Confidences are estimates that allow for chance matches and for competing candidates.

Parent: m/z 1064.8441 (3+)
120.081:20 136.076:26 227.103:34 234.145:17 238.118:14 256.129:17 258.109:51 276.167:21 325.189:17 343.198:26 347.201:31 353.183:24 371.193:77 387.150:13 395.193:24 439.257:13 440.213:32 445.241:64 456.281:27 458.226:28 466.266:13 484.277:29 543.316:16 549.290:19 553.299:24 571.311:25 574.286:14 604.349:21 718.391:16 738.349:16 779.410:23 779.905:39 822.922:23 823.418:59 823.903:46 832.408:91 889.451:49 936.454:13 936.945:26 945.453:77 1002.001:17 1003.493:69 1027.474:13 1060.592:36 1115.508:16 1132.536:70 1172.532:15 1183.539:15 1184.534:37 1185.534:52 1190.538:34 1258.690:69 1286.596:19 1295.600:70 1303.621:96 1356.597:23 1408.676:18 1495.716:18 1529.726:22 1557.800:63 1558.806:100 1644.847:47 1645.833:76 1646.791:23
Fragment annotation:
| m/z | ion |
|---|---|
| 276.17 | y2 |
| 347.20 | y3 |
| 718.39 | y7 |
| 889.45 | y9 |
| 1003.49 | y10 |
| 1132.54 | y11 |
| 1295.60 | y12 |
| 1408.68 | y13 |
| 1495.72 | y14 |
| 832.41 | y16^2 |
| 945.45 | y18^2 |
| 1002.00 | y19^2 |
| 1027.47 | b8 |
| 1190.54 | b9 |
| 1303.62 | b10 |
| 1529.73 | b12 |
| 1115.51 | y11-NH3 |
| 1646.79 | y16-NH3 |
| 936.45 | y18-H2O^2 |
| 936.95 | y18-NH3^2 |
| 1172.53 | b9-H2O |
| 1286.60 | b10-NH3 |
| 227.10 | internal PE |
| 238.12 | internal PAS-H2O |
| 256.13 | internal PAS |
| 395.19 | internal PEPA |
| 458.23 | internal LENT |
| 136.08 | imm. Y |
Candidates, best first:
  YKDYLENTYIPEPASLYENGNNGSIATR	0.99
PTMs: none
Calculated mass: 3191.5047 Da
Precursor mass error: +1.8 ppm
Bonds covered: 13 of 27
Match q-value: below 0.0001
Protein: Sulfatase (Celly_0444, F0R9F7)
Taxon: Cellulophaga lytica
Residues the ladder does not order: Y1-T8, P11-E12, P13-A14, G20-N21, N22-I25, T27-R28
Apparently also in the isolation window: EGALISPSDPTPLTTVSDISK (2+), giving y2 234.15, b3 258.11, b4 371.19, b5 484.28, y5 549.29, b6 571.31, y10 1060.59, y12 1258.69, y15 1557.80

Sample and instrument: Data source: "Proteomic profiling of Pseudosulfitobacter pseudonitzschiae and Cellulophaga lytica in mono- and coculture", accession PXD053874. Species in the dataset: Cellulophaga lytica and Pseudosulfitobacter pseudonitzschiae. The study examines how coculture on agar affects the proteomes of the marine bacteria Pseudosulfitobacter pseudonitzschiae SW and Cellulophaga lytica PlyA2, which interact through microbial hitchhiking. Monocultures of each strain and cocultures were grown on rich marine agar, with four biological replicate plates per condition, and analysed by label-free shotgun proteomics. Recorded for this sample: material: cells from agar colonies; medium: RMAR agar (1.2% agar). Proteolysis was carried out with trypsin. MS2 spectra: HCD, acquired on Orbitrap Exploris 480.